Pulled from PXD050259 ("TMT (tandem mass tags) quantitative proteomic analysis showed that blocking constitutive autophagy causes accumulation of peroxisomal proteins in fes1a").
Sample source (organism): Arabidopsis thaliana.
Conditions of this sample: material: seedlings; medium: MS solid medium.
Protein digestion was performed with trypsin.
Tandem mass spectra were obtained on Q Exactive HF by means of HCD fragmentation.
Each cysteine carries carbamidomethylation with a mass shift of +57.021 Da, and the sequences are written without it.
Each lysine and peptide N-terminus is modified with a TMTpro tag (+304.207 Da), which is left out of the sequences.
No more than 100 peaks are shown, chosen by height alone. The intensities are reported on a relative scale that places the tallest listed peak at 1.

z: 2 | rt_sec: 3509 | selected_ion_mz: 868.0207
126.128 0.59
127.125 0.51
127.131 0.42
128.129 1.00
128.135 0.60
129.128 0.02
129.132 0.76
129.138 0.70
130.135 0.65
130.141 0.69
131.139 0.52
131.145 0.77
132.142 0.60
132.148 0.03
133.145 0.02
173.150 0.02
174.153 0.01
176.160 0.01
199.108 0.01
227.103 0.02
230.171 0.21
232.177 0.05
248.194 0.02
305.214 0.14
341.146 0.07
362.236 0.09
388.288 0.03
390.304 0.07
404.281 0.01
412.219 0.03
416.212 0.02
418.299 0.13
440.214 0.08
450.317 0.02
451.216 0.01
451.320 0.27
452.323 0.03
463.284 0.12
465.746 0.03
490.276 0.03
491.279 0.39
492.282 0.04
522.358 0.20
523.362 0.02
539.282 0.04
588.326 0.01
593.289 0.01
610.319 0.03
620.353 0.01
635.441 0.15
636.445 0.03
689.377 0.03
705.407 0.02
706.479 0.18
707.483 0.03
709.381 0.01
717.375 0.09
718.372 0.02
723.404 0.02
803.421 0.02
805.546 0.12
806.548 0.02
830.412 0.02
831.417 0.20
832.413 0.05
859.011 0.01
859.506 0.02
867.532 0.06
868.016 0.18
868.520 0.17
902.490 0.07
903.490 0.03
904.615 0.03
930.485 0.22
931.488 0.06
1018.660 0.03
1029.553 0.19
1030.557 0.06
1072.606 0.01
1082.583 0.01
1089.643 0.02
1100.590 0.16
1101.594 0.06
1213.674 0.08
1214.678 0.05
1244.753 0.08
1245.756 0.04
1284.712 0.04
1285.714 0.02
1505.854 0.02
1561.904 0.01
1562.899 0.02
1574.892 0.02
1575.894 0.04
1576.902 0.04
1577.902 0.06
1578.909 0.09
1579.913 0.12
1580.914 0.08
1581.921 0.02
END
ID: GEPENVVALAK
Estimated probability: 99%
Elemental formula: C65[13C]14H133N15[15N]4O23
Precursor mass error: +5.5 ppm
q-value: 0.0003
Precursor neutral mass: 1734.027 Da
Order not fixed by the main ion series: none
Assignments:
- 451.320: y1
- 522.358: y2
- 635.441: y3
- 706.479: y4
- 805.546: y5
- 904.615: y6
- 1018.660: y7
- 1244.753: y9
- 362.236: b1
- 491.279: b2
- 588.326: b3
- 717.375: b4
- 831.417: b5
- 930.485: b6
- 1029.553: b7
- 1100.590: b8
- 1213.674: b9
- 1284.712: b10
- 1082.583: b8-H2O
- 463.284: a2
- 689.377: a4
- 803.421: a5
- 902.490: a6
- 859.011: parent-H2O^2
- 859.506: parent-NH3^2
- 868.016: parent^2
- 199.108: internal-EP-CO
- 227.103: internal-EP
- 341.146: internal-PEN
- 440.214: internal-PENV
- 539.282: internal-PENVV
- 610.319: internal-PENVVA
- 305.214: tag ion
- 126.128: reporter ion
- 127.125: reporter ion
- 127.131: reporter ion
- 128.129: reporter ion
- 128.135: reporter ion
- 129.128: reporter ion
- 129.132: reporter ion
- 129.138: reporter ion
- 130.135: reporter ion
- 130.141: reporter ion
- 131.139: reporter ion
- 131.145: reporter ion
- 132.142: reporter ion
- 132.148: reporter ion
- 133.145: reporter ion
- 452.323: y1 isotope
- 492.282: b2 isotope
- 523.362: y2 isotope
- 636.445: y3 isotope
- 707.483: y4 isotope
- 718.372: b4 isotope
- 806.548: y5 isotope
- 832.413: b5 isotope
- 868.520: parent^2 isotope
- 903.490: a6 isotope
- 931.488: b6 isotope
- 1030.557: b7 isotope
- 1101.594: b8 isotope
- 1214.678: b9 isotope
- 1245.756: y9 isotope
- 1285.714: b10 isotope